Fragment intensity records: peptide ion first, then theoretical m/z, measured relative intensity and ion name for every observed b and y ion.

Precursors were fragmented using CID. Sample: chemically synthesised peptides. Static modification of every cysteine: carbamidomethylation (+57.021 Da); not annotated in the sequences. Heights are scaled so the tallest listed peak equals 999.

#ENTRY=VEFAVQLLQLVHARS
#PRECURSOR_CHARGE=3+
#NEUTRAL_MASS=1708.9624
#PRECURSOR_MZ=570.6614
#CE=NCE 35
#mass	I(rel)	label
741.433	999	y13^2+
667.899	126	y12^2+
632.380	106	y11^2+
805.954	91	y14^2+
229.118	71	b2
582.846	48	y10^2+
518.817	38	y9^2+
462.275	23	y8^2+
546.292	21	b5
376.187	17	b3
689.398	15	b12^2+
447.224	14	b4
470.247	13	y4
405.733	12	y7^2+
810.458	7	y7
923.542	6	y8
333.188	6	y3
682.399	6	y6
787.435	5	b7
900.519	5	b8
341.703	5	y6^2+
674.351	5	b6
1028.578	4	b9
802.967	2	b14^2+
724.917	2	b13^2+
285.161	2	y5^2+
1036.626	2	y9
262.151	2	y2
235.627	1	y4^2+
1141.662	1	b10
1164.685	1	y10
1240.730	1	b11
1377.789	1	b12
1263.753	1	y11

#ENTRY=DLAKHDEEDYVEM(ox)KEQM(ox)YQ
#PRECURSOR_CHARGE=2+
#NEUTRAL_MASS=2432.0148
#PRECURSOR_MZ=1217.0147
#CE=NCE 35
#mass	I(rel)	label
1053.448	999	b9
1143.980	852	b18^2+
1380.581	584	y10
1315.580	583	b11
1159.501	578	y18^2+
989.407	409	y7
1444.623	403	b12
1118.449	320	y8
842.371	295	y6
938.421	279	b8
1003.393	243	y15^2+
680.336	229	b6
1102.959	224	y17^2+
1062.448	219	b17^2+
1753.693	174	y13
809.379	170	b7
1591.658	165	b13
1495.608	164	y11
565.309	153	b5
1067.441	130	y16^2+
1719.753	118	b14
924.901	89	b15^2+
1868.720	76	y14
1624.651	76	y12
585.234	75	y4
1848.796	69	b15
796.333	64	b13^2+
658.294	54	b11^2+
457.175	40	y3
714.276	37	y5
1976.854	35	b16
860.380	34	b14^2+
609.263	28	y9^2+
1217.518	16	y9
748.308	15	y11^2+
877.350	15	y13^2+
527.228	8	b9^2+
428.250	7	b4

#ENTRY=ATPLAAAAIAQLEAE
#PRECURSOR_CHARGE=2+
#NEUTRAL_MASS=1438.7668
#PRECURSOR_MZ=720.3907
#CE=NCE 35
#mass	I(rel)	label
660.320	999	y6
780.461	915	b9
773.404	292	y7
667.377	268	b8
844.441	236	y8
915.478	220	y9
1221.684	217	b13
851.499	176	b10
596.340	175	b7
589.283	173	y5
525.303	138	b6
986.515	117	y10
979.557	102	b11
1057.552	99	y11
1092.641	89	b12
1292.721	87	b14
461.224	67	y4
454.266	65	b5
219.098	45	y2
383.229	29	b4
348.140	25	y3
270.145	4	b3
1267.689	2	y13
1170.636	1	y12

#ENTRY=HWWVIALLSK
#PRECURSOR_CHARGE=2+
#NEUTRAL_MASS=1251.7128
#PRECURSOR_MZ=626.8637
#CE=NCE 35
#mass	I(rel)	label
929.582	999	y8
324.146	495	b2
609.293	399	b4
1115.661	310	y9
743.503	239	y7
510.225	133	b3
510.295	133	b8^2+
558.334	124	y9^2+
531.350	114	y5
1019.583	104	b8
906.498	97	b7
644.434	96	y6
234.145	91	y2
553.811	85	b9^2+
1106.615	79	b9
793.414	69	b6
460.313	67	y4
347.229	62	y3
453.753	47	b7^2+
722.377	45	b5
397.211	36	b6^2+
465.295	18	y8^2+
372.255	9	y7^2+
361.692	5	b5^2+

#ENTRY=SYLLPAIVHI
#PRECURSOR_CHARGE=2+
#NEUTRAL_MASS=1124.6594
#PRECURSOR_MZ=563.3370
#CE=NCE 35
#mass	I(rel)	label
649.403	999	y6
477.271	537	b4
364.187	390	b3
497.790	383	b9^2+
875.571	206	y8
762.487	192	y7
251.103	154	b2
438.289	35	y8^2+
368.229	33	y3
758.445	32	b7
481.313	31	y4
994.572	30	b9
325.205	28	y6^2+
519.821	24	y9^2+
857.513	20	b8
269.161	19	y2
645.361	15	b6
552.350	13	y5
574.324	5	b5
381.747	5	y7^2+
1038.635	1	y9

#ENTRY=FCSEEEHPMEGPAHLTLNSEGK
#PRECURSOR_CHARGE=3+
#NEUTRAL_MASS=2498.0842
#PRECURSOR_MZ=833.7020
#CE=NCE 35
#mass	I(rel)	label
1096.500	999	y20^2+
790.891	567	y15^2+
612.323	331	y12^2+
1148.486	198	b20^2+
919.325	196	b7
748.384	187	y7
859.420	145	y16^2+
861.468	144	y8
1276.461	136	b10
1052.984	134	y19^2+
876.361	127	b15^2+
988.463	110	y18^2+
1176.515	83	y21^2+
1176.997	83	b21^2+
819.819	75	b14^2+
998.527	69	y9
782.266	62	b6
499.767	56	y9^2+
308.106	49	b2
647.336	44	y6
1223.638	44	y12
1040.449	42	b18^2+
983.427	41	b17^2+
926.885	38	b16^2+
1501.572	38	b13
534.252	38	y5
742.364	34	y14^2+
1069.564	29	y10
1333.482	26	b11
1580.774	25	y15
1166.616	22	y11
676.844	22	y13^2+
583.812	22	y11^2+
1147.418	21	b9
653.224	21	b5
1483.721	21	y14
751.290	21	b13^2+
1083.965	18	b19^2+
420.209	14	y4
535.285	14	y10^2+
395.138	12	b3
524.181	11	b4
638.734	9	b10^2+
1352.680	8	y13
574.213	6	b9^2+
715.771	4	b12^2+
1638.631	4	b14
1016.378	3	b8
1430.535	2	b12
324.172	2	y6^2+
333.177	2	y3
431.237	2	y8^2+

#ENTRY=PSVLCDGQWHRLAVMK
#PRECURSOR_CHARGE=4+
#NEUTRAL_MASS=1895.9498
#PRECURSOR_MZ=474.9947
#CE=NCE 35
#mass	I(rel)	label
409.226	999	y10^3+
520.795	519	y8^2+
600.640	485	y15^3+
670.848	467	y11^2+
750.864	435	y12^2+
672.302	403	b6
613.335	340	y10^2+
557.275	322	b5
447.568	297	y11^3+
427.755	277	y7^2+
540.609	274	b14^3+
584.824	234	y9^2+
807.406	211	y13^2+
397.245	205	b4
810.409	190	b14^2+
561.343	173	y5
590.764	171	b10^2+
284.160	165	b3
507.586	118	b13^3+
500.911	109	y12^3+
185.092	108	b2
446.212	100	b11^3+
347.532	99	y8^3+
359.226	94	y6^2+
390.218	57	y9^3+
668.814	48	b11^2+
377.222	46	y3
147.113	40	y1
281.175	40	y5^2+
857.382	38	b8
729.324	26	b7
725.356	23	b12^2+
278.153	20	y2
717.444	12	y6
900.456	7	y15^2+
854.503	4	y7
1043.462	2	b9

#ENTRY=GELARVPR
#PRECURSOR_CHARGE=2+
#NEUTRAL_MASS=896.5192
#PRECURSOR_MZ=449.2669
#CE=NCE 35
#mass	I(rel)	label
356.235	999	y6^2+
272.172	151	y2
371.193	143	b4
371.240	143	y3
527.294	122	b5
527.341	122	y4
626.362	104	b6
300.155	83	b3
187.071	80	b2
175.119	75	y1
598.378	64	y5
723.415	43	b7
264.150	17	b5^2+
264.174	17	y4^2+
420.756	9	y7^2+
711.462	9	y6
362.211	5	b7^2+
313.685	3	b6^2+